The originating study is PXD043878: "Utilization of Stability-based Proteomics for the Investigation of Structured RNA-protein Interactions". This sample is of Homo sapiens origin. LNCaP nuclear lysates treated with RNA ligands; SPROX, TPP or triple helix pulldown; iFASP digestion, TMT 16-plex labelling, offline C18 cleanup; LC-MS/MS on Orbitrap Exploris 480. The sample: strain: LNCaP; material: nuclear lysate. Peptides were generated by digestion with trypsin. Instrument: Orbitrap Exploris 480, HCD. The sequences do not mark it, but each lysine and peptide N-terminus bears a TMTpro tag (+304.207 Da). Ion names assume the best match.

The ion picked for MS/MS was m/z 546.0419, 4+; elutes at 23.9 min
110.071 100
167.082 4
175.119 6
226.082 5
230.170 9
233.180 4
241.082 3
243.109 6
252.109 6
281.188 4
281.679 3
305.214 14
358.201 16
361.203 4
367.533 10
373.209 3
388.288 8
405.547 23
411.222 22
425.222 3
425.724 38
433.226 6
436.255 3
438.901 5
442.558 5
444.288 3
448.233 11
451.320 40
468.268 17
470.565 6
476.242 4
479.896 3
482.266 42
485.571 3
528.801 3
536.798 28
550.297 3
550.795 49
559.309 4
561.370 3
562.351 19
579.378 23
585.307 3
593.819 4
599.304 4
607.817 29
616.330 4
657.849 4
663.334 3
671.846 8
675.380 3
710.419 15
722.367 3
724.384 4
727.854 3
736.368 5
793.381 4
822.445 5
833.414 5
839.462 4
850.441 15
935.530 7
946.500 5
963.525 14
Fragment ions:
451.320,y1 +K
579.378,y2 +Q
710.419,y3 +M
839.462,y4 +E
361.203,b3++ +RME
850.441,b4 +E
425.724,b4++
963.525,b5 +L
482.266,b5++
550.795,b6++ +H
367.533,b6+++
607.817,b7++ +N
405.547,b7+++
671.846,b8++ +Q
448.233,b8+++
736.368,b9++ +E
561.370,y2-H2O
562.351,y2-NH3
281.679,y2-NH3++
657.849,y8-NH3++
722.367,y9-NH3++
833.414,b4-NH3
946.500,b5-NH3
599.304,b7-NH3++
663.334,b8-NH3++
727.854,b9-NH3++
793.381,b10-NH3++
822.445,a4
935.530,a5
243.109,internal NQ
252.109,internal HN
110.071,imm H
305.214,intact tag
Possible peptides:
#1 RMEELHNQEMQK	99%
Mass error: +2.6 ppm
Share of listed intensity explained: 73%
Cleavages seen: 9 of 11
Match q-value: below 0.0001
Protein: Splicing factor, proline- and glutamine-rich (SFPQ, P23246)
Location: 548-559
Protein's organism: Homo sapiens
Observed mass: 2180.138 Da
Stretches of unproven order: R1-E3